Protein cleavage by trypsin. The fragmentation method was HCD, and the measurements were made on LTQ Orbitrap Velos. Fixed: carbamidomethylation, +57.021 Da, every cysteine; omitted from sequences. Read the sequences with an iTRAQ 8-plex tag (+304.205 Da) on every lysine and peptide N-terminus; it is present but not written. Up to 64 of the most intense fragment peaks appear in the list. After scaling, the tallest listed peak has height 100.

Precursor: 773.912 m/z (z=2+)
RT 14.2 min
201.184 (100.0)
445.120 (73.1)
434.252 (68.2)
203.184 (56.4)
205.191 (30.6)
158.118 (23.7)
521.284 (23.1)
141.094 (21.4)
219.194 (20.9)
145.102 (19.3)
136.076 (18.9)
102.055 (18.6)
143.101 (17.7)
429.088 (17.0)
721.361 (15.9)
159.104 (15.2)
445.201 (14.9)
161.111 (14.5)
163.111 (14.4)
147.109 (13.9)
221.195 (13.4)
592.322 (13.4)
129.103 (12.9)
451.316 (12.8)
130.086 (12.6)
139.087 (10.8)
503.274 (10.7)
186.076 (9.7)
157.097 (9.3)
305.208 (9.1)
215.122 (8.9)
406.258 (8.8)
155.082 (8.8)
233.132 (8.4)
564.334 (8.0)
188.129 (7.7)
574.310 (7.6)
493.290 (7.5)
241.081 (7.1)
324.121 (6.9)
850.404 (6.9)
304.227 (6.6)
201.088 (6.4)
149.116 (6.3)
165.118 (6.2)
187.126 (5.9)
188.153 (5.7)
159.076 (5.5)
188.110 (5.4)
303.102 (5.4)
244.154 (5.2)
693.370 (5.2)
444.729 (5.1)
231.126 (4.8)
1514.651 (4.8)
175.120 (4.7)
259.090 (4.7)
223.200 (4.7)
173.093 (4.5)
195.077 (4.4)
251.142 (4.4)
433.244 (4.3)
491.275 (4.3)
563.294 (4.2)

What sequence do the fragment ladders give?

At charge 2+, a precursor m/z of 773.912 gives a neutral mass of 1545.809 Da.

b series read N-terminus first; origin at a proton (1.007):
b1 434.252: +433.245 = E with the terminal +304.21
b2 521.284: +87.032 = S
b3 592.322: +71.038 = A
b4 721.361: +129.039 = E
b5 850.404: +129.043 = E
Final b -> MH+ less water: 678.40 = residues not identified by this step

Sequence with mass gaps: ESAEE[678.40].

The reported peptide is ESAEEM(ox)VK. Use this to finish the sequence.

- M(ox)VK(itraq8): calculated 678.404, observed 678.40
Total: 1545.817 Da calculated, 1545.809 Da from the precursor.

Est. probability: 0.99
Labelled peaks:
immonium E	102.055
tag ion	305.208
a1	406.258
b1	434.252
y1	451.316
a2	493.290
b2-H2O	503.274
b2	521.284
b3-H2O	574.310
b3	592.322
a4	693.370
b4	721.361
b5	850.404